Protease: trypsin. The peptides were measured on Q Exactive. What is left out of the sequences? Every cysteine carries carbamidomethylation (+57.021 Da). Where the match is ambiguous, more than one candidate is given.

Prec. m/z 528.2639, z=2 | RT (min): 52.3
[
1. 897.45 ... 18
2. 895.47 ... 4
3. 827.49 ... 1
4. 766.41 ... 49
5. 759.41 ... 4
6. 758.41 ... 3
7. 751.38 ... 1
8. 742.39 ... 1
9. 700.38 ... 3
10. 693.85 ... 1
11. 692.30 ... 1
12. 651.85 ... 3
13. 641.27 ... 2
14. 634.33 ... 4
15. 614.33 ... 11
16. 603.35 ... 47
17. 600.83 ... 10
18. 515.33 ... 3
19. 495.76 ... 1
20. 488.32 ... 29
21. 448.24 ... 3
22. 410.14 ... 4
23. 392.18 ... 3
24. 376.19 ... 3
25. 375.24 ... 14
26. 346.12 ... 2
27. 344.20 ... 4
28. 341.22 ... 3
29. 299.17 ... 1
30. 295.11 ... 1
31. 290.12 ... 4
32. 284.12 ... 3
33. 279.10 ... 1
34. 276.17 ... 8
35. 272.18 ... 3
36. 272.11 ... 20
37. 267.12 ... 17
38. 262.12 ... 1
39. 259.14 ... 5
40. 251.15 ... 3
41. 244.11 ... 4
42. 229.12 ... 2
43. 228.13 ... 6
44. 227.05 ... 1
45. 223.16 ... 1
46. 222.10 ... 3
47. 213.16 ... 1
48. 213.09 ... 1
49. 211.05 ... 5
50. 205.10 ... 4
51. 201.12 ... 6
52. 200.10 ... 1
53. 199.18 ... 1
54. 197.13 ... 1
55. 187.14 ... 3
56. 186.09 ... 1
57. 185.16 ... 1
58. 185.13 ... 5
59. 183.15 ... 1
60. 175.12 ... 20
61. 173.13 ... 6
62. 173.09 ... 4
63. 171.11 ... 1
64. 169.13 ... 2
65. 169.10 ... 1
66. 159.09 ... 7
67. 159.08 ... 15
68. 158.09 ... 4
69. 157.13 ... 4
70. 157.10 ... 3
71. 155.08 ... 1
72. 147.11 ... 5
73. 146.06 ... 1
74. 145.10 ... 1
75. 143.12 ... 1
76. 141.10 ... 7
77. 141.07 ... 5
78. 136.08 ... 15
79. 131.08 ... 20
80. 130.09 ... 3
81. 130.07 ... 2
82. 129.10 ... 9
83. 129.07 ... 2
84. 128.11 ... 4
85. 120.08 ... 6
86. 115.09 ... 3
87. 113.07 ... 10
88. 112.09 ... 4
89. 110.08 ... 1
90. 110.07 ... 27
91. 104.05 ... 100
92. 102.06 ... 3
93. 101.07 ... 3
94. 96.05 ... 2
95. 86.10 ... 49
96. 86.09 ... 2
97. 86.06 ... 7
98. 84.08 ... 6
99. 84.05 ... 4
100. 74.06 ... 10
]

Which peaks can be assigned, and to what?
74.06: imm(T)
86.10: imm(L/I)
104.05: imm(M)
112.09: imm(R-17)
131.08: a2
136.08: imm(Y)
141.07: b2-18
158.09: y1-17
159.08: b2
173.13: int VT-28
175.12: y1
185.16: int LV-28
201.12: int VT
213.16: int LV
229.12: int DL
259.14: y2-17
262.12: a3
267.12: int MY-28
272.11: b3-18
276.17: y2
279.10: int YD
290.12: b3
295.11: int MY
375.24: y3
392.18: int YDL
410.14: int MYD
488.32: y4
603.35: y5
766.41: y6
897.45: y7

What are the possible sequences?
GTMYDLVTR
Match probability: 99%

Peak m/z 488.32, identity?
m/z 488.32 is y4: the last 4 residues (LVTR), charge 1+.

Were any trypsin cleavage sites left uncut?
None.

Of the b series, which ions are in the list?
b2 and b3.

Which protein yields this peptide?
Imidazole glycerol phosphate synthase subunit HisF (hisF, A1B388), residues 60 to 68.